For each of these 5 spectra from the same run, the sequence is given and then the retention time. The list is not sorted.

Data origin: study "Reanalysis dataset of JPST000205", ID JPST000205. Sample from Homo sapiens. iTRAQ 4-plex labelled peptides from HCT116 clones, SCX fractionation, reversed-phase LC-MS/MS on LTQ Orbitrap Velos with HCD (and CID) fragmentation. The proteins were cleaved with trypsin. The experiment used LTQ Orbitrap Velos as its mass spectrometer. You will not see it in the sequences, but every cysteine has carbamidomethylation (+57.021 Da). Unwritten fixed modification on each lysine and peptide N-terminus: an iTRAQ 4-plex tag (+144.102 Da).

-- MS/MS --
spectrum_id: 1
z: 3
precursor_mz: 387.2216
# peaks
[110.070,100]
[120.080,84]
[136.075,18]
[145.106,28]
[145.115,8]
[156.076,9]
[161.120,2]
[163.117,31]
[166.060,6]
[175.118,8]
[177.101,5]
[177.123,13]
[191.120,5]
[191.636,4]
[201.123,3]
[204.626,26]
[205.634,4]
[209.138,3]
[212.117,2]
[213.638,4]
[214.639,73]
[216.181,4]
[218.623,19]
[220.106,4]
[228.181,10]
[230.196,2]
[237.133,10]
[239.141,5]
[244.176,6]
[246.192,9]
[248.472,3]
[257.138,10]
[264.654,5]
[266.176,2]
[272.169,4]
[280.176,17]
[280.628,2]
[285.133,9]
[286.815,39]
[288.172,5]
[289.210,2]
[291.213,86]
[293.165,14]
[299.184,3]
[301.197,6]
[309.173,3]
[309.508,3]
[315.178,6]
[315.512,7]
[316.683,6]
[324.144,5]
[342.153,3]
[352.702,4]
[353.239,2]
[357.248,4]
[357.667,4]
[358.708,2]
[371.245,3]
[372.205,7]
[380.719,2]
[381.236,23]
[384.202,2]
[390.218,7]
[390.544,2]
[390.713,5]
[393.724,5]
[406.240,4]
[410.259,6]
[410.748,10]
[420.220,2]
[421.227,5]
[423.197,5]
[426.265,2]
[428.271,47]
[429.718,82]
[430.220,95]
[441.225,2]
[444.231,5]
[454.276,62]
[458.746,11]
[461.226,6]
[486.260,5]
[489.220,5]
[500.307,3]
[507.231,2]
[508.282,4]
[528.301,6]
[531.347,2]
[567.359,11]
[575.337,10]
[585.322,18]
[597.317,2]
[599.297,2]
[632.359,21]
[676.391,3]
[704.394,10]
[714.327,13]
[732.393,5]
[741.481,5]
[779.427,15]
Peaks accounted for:
y1: 291.213
y2: 428.271
y2++: 214.639
y3: 575.337
y3++: 288.172
y4: 632.359
y4++: 316.683
y5: 779.427
y5++: 390.218
y6++: 458.746
b1: 244.176
b2: 381.236
b2++: 191.120
b3: 528.301
b3++: 264.654
b4: 585.322
b4++: 293.165
b5: 732.393
y2-H2O: 410.259
a1: 216.181
a2: 353.239
a3: 500.307
a5: 704.394
internal-HF-CO: 257.138
internal-HF: 285.133
internal-HFG: 342.153
internal-HFGF: 489.220
Imm-H: 110.070
Imm-F: 120.080
Sequences that fit:
* VHFGFHK, probability 0.90
RT: 36.6 min

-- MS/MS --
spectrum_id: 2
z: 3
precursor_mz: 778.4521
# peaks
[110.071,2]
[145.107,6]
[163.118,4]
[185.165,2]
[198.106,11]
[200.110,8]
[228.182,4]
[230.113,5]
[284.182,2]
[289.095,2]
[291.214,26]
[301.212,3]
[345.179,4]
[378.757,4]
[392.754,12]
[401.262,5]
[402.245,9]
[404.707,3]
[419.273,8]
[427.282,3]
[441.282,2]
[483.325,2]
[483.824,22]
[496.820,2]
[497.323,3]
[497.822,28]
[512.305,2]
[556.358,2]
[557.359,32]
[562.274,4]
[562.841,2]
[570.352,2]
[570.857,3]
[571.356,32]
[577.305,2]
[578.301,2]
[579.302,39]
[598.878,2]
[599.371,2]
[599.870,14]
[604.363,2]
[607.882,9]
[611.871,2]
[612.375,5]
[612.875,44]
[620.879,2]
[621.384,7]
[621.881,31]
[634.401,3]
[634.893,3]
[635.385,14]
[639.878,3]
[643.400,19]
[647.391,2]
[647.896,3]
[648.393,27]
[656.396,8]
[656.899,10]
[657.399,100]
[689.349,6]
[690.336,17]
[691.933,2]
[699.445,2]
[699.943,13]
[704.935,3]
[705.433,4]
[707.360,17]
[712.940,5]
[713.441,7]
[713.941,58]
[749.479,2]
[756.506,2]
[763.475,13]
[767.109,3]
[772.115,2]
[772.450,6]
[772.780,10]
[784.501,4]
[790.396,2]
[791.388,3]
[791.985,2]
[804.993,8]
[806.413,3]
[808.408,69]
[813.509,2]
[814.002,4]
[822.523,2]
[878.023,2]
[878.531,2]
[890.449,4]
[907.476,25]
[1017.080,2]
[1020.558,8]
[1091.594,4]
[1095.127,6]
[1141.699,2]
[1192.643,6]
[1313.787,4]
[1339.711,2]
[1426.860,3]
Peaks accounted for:
y1: 291.214
y2: 419.273
y3: 579.302
y4: 707.360
y5: 808.408
y5++: 404.707
y6: 907.476
y7: 1020.558
y8: 1091.594
y9: 1192.643
y10: 1339.711
y15++: 1017.080
b1: 301.212
b3: 512.305
b4: 784.501
b4++: 392.754
b5++: 441.282
b6++: 497.822
b7: 1141.699
b7++: 571.356
b8++: 621.881
b9: 1313.787
b9++: 657.399
b10++: 713.941
b11++: 763.475
b12++: 814.002
b13++: 878.023
y2-H2O: 401.262
y2-NH3: 402.245
y3-NH3: 562.274
y4-H2O: 689.349
y4-NH3: 690.336
y5-H2O: 790.396
y5-NH3: 791.388
y6-NH3: 890.449
b7-NH3++: 562.841
b8-H2O++: 612.875
b9-H2O++: 648.393
b10-H2O++: 704.935
b10-NH3++: 705.433
b12-H2O++: 804.993
a4: 756.506
prec-H2O+++: 772.450
prec-NH3+++: 772.780
internal-TQ: 230.113
internal-QC: 289.095
b13++ isotope: 878.531
Sequences that fit:
* RPNKPLFTALVTQCQK, probability 0.99
RT: 59.5 min

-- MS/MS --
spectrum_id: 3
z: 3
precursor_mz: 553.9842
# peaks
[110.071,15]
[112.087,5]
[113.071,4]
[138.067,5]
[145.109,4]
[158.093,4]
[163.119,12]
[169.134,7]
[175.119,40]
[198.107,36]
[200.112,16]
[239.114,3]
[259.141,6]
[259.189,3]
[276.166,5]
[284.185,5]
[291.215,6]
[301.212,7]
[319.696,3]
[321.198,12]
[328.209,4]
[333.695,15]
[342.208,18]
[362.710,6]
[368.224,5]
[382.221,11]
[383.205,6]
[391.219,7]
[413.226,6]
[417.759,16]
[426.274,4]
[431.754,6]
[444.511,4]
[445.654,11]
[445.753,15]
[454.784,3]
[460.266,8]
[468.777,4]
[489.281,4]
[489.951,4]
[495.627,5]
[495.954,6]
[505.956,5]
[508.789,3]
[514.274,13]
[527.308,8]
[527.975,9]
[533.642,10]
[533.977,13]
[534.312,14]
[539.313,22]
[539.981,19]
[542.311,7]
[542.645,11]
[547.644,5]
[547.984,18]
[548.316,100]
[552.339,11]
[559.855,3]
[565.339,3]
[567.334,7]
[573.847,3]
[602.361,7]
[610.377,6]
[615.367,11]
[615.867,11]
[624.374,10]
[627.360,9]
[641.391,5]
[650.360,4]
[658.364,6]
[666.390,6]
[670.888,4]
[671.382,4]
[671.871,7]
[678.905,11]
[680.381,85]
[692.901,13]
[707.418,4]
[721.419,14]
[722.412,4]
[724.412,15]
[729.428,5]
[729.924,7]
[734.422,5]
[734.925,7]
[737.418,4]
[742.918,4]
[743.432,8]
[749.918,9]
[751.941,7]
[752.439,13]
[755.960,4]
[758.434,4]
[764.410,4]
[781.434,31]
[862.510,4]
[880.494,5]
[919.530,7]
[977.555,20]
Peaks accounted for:
y1: 175.119
y2: 276.166
y3: 413.226
y4: 514.274
y5: 627.360
y6: 724.412
y6++: 362.710
y7: 781.434
y7++: 391.219
y8: 880.494
y9: 977.555
y9++: 489.281
y10++: 567.334
y12++: 680.381
b1: 301.212
b3: 527.308
b4++: 342.208
b7++: 468.777
b9++: 573.847
b10++: 624.374
b11++: 692.901
b12++: 743.432
y1-NH3: 158.093
y2-NH3: 259.141
y7-NH3: 764.410
y12-H2O++: 671.382
y12-NH3++: 671.871
b4-NH3: 666.390
b4-NH3++: 333.695
b5-NH3++: 382.221
b6-NH3: 862.510
b6-NH3++: 431.754
b7-NH3: 919.530
b7-NH3++: 460.266
b8-NH3++: 508.789
b9-NH3++: 565.339
b10-H2O++: 615.367
b12-H2O++: 734.422
prec-H2O+++: 547.984
prec-NH3+++: 548.316
internal-TH: 239.114
internal-PER: 383.205
Imm-H: 110.071
Imm-R-NH3: 112.087
cleaved tag: 145.109
b10-H2O++ isotope: 615.867
b12-H2O++ isotope: 734.925
Sequences that fit:
* RPERPVGPLTHTR, probability 0.90
RT: 12.1 min

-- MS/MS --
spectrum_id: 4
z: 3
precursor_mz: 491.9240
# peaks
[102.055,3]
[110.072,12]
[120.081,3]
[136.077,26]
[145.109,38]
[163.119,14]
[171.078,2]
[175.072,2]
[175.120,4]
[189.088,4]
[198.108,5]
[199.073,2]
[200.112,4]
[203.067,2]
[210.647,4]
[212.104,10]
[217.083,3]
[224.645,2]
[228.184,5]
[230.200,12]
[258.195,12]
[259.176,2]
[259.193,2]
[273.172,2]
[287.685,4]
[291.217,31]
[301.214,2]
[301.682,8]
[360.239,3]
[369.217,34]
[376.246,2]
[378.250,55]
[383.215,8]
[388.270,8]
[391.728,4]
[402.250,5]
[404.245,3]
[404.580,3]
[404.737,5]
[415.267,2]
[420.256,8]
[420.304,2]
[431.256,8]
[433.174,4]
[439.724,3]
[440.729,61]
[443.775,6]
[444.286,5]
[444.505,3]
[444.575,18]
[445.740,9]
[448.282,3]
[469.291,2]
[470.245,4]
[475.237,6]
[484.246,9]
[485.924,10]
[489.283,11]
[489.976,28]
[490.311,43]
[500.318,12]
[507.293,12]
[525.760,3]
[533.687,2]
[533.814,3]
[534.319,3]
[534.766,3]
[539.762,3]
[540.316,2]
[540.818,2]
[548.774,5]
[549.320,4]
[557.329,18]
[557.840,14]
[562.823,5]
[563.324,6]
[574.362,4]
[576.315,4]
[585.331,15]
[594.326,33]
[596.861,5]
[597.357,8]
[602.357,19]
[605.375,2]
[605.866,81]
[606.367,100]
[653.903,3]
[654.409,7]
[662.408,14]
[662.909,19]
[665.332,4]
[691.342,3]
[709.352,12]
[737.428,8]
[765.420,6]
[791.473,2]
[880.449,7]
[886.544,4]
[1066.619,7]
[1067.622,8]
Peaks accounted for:
y1: 291.217
y2: 378.250
y3: 507.293
y4: 594.326
y5: 709.352
b1: 301.214
b2: 448.282
b2++: 224.645
b3++: 273.172
b4: 602.357
b4++: 301.682
b5: 765.420
b5++: 383.215
b6: 880.449
b6++: 440.729
b7++: 484.246
y2-H2O: 360.239
y3-H2O: 489.283
y4-H2O: 576.315
y5-H2O: 691.342
b2-NH3: 431.256
b4-NH3: 585.331
b7-H2O++: 475.237
b8-H2O++: 539.762
a4: 574.362
a5: 737.428
prec-H2O+++: 485.924
internal-PGYD: 433.174
Imm-E: 102.055
Imm-F: 120.081
Imm-Y: 136.077
cleaved tag: 145.109
Sequences that fit:
* RFPGYDSESK, probability 0.99
RT: 28.3 min

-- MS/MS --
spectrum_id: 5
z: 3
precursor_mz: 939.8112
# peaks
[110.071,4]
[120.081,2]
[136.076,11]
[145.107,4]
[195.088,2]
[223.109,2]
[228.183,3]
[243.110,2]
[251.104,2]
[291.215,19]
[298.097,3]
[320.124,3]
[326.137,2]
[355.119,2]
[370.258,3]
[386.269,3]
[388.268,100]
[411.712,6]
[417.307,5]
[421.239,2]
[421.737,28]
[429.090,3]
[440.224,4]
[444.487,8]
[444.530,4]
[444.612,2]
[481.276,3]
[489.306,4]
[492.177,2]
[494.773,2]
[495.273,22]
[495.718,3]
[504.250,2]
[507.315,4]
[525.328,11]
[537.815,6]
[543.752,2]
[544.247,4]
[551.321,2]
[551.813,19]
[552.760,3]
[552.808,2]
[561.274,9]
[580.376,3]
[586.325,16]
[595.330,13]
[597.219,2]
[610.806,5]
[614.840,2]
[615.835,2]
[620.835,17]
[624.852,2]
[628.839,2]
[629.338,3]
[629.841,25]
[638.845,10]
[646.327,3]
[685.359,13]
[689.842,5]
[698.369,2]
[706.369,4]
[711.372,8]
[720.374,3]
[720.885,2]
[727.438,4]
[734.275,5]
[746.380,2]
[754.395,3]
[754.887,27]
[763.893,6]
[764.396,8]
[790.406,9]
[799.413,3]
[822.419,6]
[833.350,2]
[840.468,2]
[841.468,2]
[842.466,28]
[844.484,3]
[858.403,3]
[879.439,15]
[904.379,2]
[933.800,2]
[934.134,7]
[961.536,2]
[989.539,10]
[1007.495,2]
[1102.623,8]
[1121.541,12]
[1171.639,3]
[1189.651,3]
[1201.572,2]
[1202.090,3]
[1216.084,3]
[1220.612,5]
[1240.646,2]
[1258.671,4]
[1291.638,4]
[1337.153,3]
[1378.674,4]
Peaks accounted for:
y1: 291.215
y2: 388.268
y3: 525.328
y4: 685.359
y5: 822.419
y5++: 411.712
y6: 879.439
y6++: 440.224
y7: 1007.495
y7++: 504.250
y8: 1121.541
y8++: 561.274
y9: 1220.612
y9++: 610.806
y10: 1291.638
y10++: 646.327
y11: 1378.674
y11++: 689.842
y14++: 858.403
b1: 417.307
b2: 580.376
b3: 727.438
b4: 842.466
b4++: 421.737
b5: 989.539
b5++: 495.273
b6: 1102.623
b6++: 551.813
b7: 1189.651
b7++: 595.330
b8++: 638.845
b9++: 720.374
b10++: 763.893
b11++: 799.413
y2-H2O: 370.258
y3-H2O: 507.315
y8-NH3++: 552.760
b7-H2O: 1171.639
b7-H2O++: 586.325
b8-H2O: 1258.671
b8-H2O++: 629.841
b9-H2O++: 711.372
b10-H2O++: 754.887
b11-H2O++: 790.406
a5: 961.536
prec-H2O+++: 933.800
prec-NH3+++: 934.134
internal-GH: 195.088
internal-SY-CO: 223.109
internal-NQ: 243.110
internal-SY: 251.104
internal-HC: 298.097
internal-GHC: 355.119
internal-GHCH: 492.177
Imm-H: 110.071
Imm-F: 120.081
Imm-Y: 136.076
b10++ isotope: 764.396
Sequences that fit:
* KYFDFLSSYSAVNQGHCHPK, probability 0.99
RT: 72.7 min